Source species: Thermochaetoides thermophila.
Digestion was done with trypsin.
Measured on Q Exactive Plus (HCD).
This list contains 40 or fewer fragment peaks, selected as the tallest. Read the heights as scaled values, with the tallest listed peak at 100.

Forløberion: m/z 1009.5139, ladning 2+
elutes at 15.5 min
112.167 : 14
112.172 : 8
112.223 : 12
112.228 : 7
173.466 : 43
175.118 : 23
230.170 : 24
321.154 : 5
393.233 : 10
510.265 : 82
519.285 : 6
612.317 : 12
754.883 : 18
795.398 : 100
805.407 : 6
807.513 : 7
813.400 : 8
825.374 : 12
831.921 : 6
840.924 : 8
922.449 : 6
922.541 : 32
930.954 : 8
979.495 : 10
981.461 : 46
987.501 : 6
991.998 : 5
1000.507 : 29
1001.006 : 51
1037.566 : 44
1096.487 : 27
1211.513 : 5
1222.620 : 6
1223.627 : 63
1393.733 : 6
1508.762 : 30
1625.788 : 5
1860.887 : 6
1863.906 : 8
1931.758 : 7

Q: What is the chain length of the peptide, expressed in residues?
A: Peptide length = 14 residues.

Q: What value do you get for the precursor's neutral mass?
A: By the relation M = (m/z − 1.00728) × 2, M is 2017.013 Da.

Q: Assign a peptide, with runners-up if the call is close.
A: [TMT6plex]-YGK[TMT6plex]DDADGIDTAYR (99%)

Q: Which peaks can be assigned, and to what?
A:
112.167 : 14 ?
112.172 : 8 ?
112.223 : 12 ?
112.228 : 7 ?
173.466 : 43 ?
175.118 : 23 y1
230.170 : 24 cleaved tag
321.154 : 5 y2-NH3
393.233 : 10 b1
510.265 : 82 y4
519.285 : 6 ?
612.317 : 12 b7 2+
754.883 : 18 b10 2+
795.398 : 100 y7
805.407 : 6 b11 2+
807.513 : 7 b3
813.400 : 8 y13 2+
825.374 : 12 ?
831.921 : 6 b12-H2O 2+
840.924 : 8 b12 2+
922.449 : 6 b13 2+
922.541 : 32 b4
930.954 : 8 ?
979.495 : 10 ?
981.461 : 46 y9
987.501 : 6 ?
991.998 : 5 ?
1000.507 : 29 precursor-H2O 2+
1001.006 : 51 precursor-NH3 2+
1037.566 : 44 b5
1096.487 : 27 y10
1211.513 : 5 y11
1222.620 : 6 ?
1223.627 : 63 b7
1393.733 : 6 b9
1508.762 : 30 b10
1625.788 : 5 y13
1860.887 : 6 ?
1863.906 : 8 ?
1931.758 : 7 ?

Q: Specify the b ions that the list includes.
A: b1, b3, b4, b5, b7, b9, b10, b11, b12 and b13.